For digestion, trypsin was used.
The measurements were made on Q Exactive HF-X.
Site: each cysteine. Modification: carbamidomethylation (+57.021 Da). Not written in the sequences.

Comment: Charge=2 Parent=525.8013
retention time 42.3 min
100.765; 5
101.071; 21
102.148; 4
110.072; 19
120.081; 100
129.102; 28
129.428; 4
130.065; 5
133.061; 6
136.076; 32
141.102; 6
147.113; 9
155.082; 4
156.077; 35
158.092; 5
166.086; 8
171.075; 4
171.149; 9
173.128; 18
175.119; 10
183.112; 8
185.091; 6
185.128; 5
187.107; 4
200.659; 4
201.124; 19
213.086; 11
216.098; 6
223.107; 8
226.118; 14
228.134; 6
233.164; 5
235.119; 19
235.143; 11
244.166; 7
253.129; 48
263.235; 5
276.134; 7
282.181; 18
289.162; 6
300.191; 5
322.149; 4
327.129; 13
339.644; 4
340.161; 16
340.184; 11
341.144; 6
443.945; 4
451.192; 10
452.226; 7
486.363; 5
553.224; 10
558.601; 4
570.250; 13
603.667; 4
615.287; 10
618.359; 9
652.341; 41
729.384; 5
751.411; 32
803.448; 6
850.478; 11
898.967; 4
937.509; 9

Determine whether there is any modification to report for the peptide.
None.

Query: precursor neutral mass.
1049.588 Da, where the mass equals 2 times (m/z − 1.00728).

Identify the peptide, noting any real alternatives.
LSVVSIYGGR
Probability correct: 99%
Runners-up: n/a

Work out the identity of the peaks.
136.08: imm(Y)
158.09: y1-NH3
173.13: a2
175.12: y1
183.11: b2-H2O
201.12: b2
282.18: b3-H2O
289.16: y3
300.19: b3
452.23: y4
652.34: y6
751.41: y7
850.48: y8
937.51: y9